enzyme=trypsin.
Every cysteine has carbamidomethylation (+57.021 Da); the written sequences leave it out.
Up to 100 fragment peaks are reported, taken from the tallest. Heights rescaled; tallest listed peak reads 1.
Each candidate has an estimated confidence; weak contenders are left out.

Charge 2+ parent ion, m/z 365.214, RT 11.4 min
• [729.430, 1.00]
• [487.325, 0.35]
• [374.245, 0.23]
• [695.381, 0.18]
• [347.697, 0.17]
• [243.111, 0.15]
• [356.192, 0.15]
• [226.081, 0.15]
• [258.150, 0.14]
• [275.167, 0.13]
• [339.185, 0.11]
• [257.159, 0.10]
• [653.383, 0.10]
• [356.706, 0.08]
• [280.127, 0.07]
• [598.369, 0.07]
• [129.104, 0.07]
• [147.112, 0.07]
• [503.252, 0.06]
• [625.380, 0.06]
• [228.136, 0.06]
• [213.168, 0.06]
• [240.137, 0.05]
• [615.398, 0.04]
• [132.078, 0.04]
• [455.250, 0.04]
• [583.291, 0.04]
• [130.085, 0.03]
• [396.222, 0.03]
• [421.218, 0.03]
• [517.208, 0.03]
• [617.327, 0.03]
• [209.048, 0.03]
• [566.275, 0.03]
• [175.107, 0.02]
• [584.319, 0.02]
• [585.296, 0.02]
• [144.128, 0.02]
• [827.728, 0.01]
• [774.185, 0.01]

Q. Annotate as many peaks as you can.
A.
mz,ion
129.104,y1-H2O
130.085,y1-NH3
147.112,y1
226.081,b2-NH3
228.136,internal AGV
243.111,b2
356.192,b3
356.706,parent-NH3^2
374.245,y4
487.325,y5
566.275,b6-NH3
598.369,y6-NH3
615.398,y6
729.430,parent

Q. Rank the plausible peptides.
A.
#1 NQLAGVK (98%)

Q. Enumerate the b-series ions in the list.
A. b2 and b3.

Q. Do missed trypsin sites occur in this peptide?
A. Missed cleavages: none.